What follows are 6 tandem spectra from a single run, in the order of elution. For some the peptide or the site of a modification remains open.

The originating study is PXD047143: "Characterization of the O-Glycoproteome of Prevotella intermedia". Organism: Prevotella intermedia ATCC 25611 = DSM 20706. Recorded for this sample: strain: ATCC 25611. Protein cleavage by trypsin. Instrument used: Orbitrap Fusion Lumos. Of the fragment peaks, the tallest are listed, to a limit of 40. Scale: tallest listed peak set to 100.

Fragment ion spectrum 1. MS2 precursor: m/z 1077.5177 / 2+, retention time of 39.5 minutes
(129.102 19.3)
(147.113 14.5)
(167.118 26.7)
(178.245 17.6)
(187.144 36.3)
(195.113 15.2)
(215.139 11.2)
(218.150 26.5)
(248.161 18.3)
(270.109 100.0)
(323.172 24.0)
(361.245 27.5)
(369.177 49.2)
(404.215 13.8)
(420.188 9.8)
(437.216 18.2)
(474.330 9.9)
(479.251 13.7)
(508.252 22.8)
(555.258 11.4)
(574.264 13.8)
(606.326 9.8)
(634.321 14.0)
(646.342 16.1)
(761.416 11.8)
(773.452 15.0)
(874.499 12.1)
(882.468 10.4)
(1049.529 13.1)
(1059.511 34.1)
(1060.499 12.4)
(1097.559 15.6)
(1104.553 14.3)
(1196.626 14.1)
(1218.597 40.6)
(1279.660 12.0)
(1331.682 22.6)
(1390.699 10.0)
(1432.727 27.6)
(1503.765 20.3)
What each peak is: 270.109 (b2), 369.177 (b3), 218.150 (y2), 129.102 (y1-H2O), 646.342 (y6), 1097.559 (y10), 147.113 (y1), 1196.626 (y11), 404.215 (y4), 1279.660 (y12-CH4SO), 555.258 (b4), 882.468 (y8)
Peptide matches:
- (+26)-DQVWQQM(ox)VTNHVLEADAK: 85%

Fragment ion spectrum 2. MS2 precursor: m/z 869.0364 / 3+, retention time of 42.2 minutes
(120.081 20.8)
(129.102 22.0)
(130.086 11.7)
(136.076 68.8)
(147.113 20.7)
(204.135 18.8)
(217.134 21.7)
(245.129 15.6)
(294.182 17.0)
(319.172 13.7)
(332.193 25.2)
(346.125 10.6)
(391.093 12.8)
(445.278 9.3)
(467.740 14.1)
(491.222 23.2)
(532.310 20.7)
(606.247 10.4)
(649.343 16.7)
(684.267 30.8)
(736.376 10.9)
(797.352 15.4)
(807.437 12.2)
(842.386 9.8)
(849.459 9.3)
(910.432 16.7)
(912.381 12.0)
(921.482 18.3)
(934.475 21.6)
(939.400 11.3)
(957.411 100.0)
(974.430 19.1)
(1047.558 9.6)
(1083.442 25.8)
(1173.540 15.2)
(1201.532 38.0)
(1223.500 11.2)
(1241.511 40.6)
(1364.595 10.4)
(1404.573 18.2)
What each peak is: 957.411 (b8), 136.076 (immonium Y), 1241.511 (y11), 1201.532 (b10), 684.267 (y5), 1083.442 (y9), 129.102 (y1-H2O), 217.134 (internal PF-CO), 120.081 (immonium F), 147.113 (y1), 1404.573 (y12), 294.182 (y2), 245.129 (internal PF), 797.352 (y6), 1173.540 (a10), 391.093 (internal C(cam)DD), 912.381 (y7), 130.086 (y1-NH3), 939.400 (b8-H2O), 1223.500 (y11-H2O), 1364.595 (b11), 842.386 (b7)
Peptide matches:
- ID(-h2o)RNETMDPFYGTGNDIC(cam)DDFK: 20%
- IDRNET(-h2o)MDPFYGTGNDIC(cam)DDFK: 5%
- IDRNE(-h2o)TMDPFYGTGNDIC(cam)DDFK: 5%
Positional isomers that this scan does not fully resolve.

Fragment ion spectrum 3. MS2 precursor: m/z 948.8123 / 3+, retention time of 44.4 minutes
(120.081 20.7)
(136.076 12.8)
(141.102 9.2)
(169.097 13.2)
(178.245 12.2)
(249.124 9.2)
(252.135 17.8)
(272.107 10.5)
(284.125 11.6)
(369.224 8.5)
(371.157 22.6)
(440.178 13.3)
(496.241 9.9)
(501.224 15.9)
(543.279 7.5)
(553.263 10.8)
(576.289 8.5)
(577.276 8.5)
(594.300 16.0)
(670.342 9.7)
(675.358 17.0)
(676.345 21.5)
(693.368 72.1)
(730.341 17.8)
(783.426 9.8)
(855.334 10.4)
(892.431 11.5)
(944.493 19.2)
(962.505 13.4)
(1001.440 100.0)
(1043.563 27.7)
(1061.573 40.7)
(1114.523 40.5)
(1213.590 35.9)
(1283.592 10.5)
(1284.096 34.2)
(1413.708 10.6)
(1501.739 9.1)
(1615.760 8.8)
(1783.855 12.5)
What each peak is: 693.368 (b6), 1061.573 (b10), 1043.563 (b10-H2O), 676.345 (b6-NH3), 120.081 (immonium F), 944.493 (b9-H2O), 730.341 (y6), 675.358 (b6-H2O), 594.300 (b5), 962.505 (b9), 169.097 (internal PA), 136.076 (immonium Y), 1783.855 (y16), 892.431 (y16 2+), 1413.708 (b14-NH3), 496.241 (y4), 141.102 (internal PA-CO), 1615.760 (y14), 576.289 (b5-H2O), 577.276 (b5-NH3)
Peptide matches:
- QLHSQVPATVPANSS(fo)IVLPM(ox)SFYADK: 30%
- QLHSQVPATVPANS(fo)SIVLPM(ox)SFYADK: 5%
Positional isomers that this scan does not fully resolve.

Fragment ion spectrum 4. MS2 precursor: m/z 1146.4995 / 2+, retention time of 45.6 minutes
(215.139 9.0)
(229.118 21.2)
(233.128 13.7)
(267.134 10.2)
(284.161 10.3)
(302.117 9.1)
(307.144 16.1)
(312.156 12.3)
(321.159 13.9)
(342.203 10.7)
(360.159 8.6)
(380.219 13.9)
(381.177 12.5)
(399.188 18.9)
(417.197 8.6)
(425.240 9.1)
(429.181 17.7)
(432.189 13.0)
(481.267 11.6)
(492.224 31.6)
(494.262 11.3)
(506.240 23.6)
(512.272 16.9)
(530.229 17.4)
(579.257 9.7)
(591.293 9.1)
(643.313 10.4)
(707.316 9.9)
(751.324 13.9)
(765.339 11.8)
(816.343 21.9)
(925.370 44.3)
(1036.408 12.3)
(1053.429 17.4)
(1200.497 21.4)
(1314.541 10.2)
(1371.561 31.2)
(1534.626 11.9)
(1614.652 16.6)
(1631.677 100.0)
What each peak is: 1631.677 (y13), 925.370 (y7), 492.224 (y4), 1371.561 (y11), 816.343 (y13 2+), 1200.497 (y9), 229.118 (b2), 1053.429 (y8), 512.272 (b5-H2O), 1614.652 (y13-NH3), 307.144 (y2), 751.324 (y6), 432.189 (internal PYGN), 1036.408 (y8-NH3), 1534.626 (y12), 342.203 (b3), 643.313 (b6-H2O), 1314.541 (y10), 707.316 (internal PYGNFQ), 579.257 (internal PYGNF), 425.240 (b4-H2O), 591.293 (y5), 215.139 (internal LT), 417.197 (internal DLTS)
Peptide matches:
- LDLTSMPYGNFQC(pam)C(cam)VGQC(cam)K: 75%

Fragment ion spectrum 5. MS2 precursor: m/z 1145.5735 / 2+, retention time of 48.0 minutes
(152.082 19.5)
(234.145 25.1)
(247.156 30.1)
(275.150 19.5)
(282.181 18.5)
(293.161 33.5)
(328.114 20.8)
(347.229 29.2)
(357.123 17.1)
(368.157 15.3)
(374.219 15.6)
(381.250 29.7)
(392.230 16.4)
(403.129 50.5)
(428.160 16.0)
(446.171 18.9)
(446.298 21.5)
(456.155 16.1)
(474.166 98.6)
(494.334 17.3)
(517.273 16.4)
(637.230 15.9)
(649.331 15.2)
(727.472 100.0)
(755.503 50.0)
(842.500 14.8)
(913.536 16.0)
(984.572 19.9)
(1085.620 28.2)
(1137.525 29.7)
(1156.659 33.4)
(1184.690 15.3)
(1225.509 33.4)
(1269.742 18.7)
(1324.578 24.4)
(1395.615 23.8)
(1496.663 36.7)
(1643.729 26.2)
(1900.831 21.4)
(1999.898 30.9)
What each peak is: 727.472 (y7), 474.166 (b4), 403.129 (b3), 1156.659 (y12), 381.250 (internal PALV), 347.229 (y3), 1085.620 (y11), 234.145 (y2), 446.298 (y4), 984.572 (y10), 446.171 (a4), 1269.742 (y13), 282.181 (internal PAL), 494.334 (internal PALVI), 456.155 (b4-H2O), 913.536 (y9), 637.230 (b5), 842.500 (y8)
Peptide matches:
- (fo)-EMNAYQQQLATAADPALVISK: 90%

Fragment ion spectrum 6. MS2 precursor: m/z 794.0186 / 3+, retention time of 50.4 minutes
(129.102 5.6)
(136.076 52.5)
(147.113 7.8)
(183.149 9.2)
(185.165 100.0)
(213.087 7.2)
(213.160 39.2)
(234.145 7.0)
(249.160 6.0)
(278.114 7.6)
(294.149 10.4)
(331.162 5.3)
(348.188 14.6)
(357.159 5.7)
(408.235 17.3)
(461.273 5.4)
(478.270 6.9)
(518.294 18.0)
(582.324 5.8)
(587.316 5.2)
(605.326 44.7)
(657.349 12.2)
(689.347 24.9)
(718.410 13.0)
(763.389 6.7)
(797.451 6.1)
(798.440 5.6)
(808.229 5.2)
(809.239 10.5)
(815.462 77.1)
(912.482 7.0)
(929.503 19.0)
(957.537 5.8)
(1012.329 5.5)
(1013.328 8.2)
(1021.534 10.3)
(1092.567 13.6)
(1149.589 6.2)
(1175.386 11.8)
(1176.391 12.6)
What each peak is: 185.165 (a2), 815.462 (y8), 136.076 (immonium Y), 605.326 (y6), 213.160 (b2), 929.503 (y9), 518.294 (y5), 408.235 (y8 2+), 348.188 (y3), 1092.567 (y10), 718.410 (y7), 1176.391 (b10 isotope), 1175.386 (b10), 147.113 (y1), 278.114 (internal YN), 912.482 (y9-NH3), 234.145 (y2), 797.451 (y8-H2O), 582.324 (internal PLSGLN), 129.102 (y1-H2O), 798.440 (y8-NH3), 1012.329 (b9), 461.273 (y4), 331.162 (y3-NH3), 587.316 (y6-H2O)
Peptide matches:
- IVEGDDGC(cam)LYIYNPLSGLNSK plus an iron(III) ion in place of three protons (+52.911 Da), site not determined: 90%